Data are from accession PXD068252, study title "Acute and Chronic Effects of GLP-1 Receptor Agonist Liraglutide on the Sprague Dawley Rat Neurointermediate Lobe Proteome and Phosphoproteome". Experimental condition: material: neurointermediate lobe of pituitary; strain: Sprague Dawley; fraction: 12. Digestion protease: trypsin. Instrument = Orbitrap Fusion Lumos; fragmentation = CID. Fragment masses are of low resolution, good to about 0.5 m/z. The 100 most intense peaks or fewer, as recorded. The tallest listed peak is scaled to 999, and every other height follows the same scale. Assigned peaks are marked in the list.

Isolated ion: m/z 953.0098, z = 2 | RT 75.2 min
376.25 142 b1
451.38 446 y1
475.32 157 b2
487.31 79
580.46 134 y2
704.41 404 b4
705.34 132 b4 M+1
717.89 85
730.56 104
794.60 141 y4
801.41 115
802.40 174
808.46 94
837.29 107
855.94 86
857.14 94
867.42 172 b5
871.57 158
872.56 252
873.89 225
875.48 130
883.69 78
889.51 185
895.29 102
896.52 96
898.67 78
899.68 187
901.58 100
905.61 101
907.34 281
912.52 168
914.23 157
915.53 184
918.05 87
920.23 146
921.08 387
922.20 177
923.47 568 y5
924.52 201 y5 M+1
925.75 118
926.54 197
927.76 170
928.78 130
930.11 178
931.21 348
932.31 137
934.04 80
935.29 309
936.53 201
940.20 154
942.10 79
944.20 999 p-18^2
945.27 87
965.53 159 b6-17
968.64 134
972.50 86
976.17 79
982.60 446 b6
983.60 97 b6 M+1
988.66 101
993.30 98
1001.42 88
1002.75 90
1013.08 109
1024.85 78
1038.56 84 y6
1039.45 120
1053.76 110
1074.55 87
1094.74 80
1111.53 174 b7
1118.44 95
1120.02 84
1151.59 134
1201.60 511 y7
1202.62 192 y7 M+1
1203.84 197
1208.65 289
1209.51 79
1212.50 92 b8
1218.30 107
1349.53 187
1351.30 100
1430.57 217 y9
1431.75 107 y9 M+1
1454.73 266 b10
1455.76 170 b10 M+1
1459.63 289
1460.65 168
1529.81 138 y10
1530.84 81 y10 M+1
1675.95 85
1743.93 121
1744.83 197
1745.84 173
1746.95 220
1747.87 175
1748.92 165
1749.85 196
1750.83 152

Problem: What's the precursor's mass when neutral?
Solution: Mass (neutral) 1904.005 Da, computed as (m/z − 1.00728) × 2.

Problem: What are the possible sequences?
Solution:
- (+304.21)-AVNDYDETLEK(+304.21) | confident, 99%

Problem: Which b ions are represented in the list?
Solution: b1, b2, b4, b5, b6, b7, b8 and b10.

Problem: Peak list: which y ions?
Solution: y1, y2, y4, y5, y6, y7, y9 and y10.

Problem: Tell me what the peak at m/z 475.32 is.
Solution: The ion b2 gives the peak at m/z 475.32; it corresponds to the first 2 residues (AV), charge 1+.